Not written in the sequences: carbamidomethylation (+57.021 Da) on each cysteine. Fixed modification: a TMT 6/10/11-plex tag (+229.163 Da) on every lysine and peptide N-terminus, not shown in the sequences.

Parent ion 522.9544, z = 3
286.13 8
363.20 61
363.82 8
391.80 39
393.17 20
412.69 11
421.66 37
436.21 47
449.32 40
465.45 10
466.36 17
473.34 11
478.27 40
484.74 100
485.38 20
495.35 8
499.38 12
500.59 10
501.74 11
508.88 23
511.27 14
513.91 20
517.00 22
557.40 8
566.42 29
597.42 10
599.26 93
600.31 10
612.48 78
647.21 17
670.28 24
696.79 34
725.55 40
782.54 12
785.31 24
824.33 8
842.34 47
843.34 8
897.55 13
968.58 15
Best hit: GVLLLGDAYNM(ox)R
Estimated confidence: very high, 99%
Molecular formula: C66[13C]4H116N17[15N]O20S
Mass error: -1.6 ppm
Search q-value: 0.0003
From protein: Squalene monooxygenase (SQLE, Q14534)
Protein positions: 402-413
Protein's organism: Homo sapiens
Order not shown by the fragments: G1-L3, N10-M11
Ion assignments:
484.74: b8^2+
599.26: y4
612.48: b4
436.21: y3
842.34: y7
725.55: b5
478.27: y8^2+
449.32: b7^2+
391.80: b6^2+
421.66: y7^2+
696.79: b11^2+
566.42: b9^2+
670.28: y5
785.31: y6
517.00: parent-18^3+
393.17: y6^2+
968.58: b8
897.55: b7
499.38: b3
782.54: b6
412.69: y7-18^2+
600.31: y4 M+1
557.40: b9-18^2+
824.33: y7-18
843.34: y7 M+1

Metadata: Derived from Homo sapiens. Sample conditions: fraction: 18. enzyme=trypsin. The peptide ions were fragmented by CID; the mass spectrometer was Orbitrap Fusion Lumos. Fragment m/z values are accurate only to about 0.5.